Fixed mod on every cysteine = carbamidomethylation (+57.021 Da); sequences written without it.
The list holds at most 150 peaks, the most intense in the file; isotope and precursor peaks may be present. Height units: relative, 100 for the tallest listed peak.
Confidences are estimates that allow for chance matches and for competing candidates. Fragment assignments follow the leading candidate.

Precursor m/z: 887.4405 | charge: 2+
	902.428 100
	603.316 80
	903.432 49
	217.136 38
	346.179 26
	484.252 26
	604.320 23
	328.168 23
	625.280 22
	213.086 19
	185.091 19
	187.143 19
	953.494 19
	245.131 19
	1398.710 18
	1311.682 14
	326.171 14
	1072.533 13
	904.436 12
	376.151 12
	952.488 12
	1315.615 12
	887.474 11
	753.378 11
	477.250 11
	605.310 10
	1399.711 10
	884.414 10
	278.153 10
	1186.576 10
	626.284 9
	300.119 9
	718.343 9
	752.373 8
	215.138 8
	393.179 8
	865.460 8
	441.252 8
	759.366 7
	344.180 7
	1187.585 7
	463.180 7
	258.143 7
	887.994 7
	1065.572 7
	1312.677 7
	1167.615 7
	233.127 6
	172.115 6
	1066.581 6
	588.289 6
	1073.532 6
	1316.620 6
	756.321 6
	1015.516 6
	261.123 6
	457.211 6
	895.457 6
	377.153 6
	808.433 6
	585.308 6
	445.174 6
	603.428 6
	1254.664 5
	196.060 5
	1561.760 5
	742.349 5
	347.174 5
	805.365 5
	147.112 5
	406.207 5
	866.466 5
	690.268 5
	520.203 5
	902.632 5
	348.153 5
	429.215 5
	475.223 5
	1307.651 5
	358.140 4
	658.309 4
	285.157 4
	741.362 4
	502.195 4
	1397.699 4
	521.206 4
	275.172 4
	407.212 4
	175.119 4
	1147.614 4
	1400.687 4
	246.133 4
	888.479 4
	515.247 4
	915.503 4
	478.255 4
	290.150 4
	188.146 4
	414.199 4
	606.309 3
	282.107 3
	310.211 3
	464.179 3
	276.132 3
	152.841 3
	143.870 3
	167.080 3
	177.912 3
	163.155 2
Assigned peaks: y1 = 147.112 | y2 = 278.153 | y3 = 393.179 | y5 = 603.316 | y6 = 718.343 | y8 = 902.428 | y9 = 1015.516 | y10 = 1072.533 | y11 = 1186.576 | y12 = 1315.615 | y12++ = 658.309 | b2 = 245.131 | b3 = 346.179 | b7 = 759.366 | y2-NH3 = 261.123 | y3-NH3 = 376.151 | y5-H2O = 585.308 | y8-H2O = 884.414 | b3-H2O = 328.168 | b4-H2O = 441.252 | b7-H2O = 741.362 | b7-NH3 = 742.349 | a2 = 217.136 | internal PS-H2O = 167.080 | internal PS = 185.091 | internal IT-CO = 187.143 | internal DP = 213.086 | internal IT = 215.138 | internal PSD-H2O = 282.107 | internal NGI = 285.157 | internal PSD = 300.119 | internal DPL = 326.171 | internal TIE = 344.180 | internal IENG = 414.199 | internal PLDM = 457.211 | internal PSDPLD = 625.280 | internal IT-CO isotope = 188.146 | b2 isotope = 246.133 | y3-NH3 isotope = 377.153 | y5 isotope = 604.320 | internal PSDPLD isotope = 626.284 | y8 isotope = 903.432 | y8 2nd isotope = 904.436 | y10 isotope = 1073.532 | y11 isotope = 1187.585 | y12 isotope = 1316.620
Leading candidate: MITIENGIPSDPLDMK (0.99)
Precursor error: -1.4 ppm; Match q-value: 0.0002; Observed mass: 1772.866 Da; Peptide ends: one end was not made by the enzyme; Order not shown by the fragments: M1-I2, P9-S10, P12-L13

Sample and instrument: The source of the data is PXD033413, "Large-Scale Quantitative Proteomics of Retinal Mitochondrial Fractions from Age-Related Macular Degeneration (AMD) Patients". Taxonomy: Homo sapiens. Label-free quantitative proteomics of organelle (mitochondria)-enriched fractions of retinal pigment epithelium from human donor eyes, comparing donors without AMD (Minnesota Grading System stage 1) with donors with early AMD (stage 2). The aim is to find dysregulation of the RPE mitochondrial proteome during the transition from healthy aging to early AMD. Sample details: material: retinal pigment epithelium, organelle-enriched fraction; clinical group: no AMD (Minnesota Grading System stage 1). The protein sample was treated with trypsin for digestion. Instrument | Orbitrap Fusion Lumos.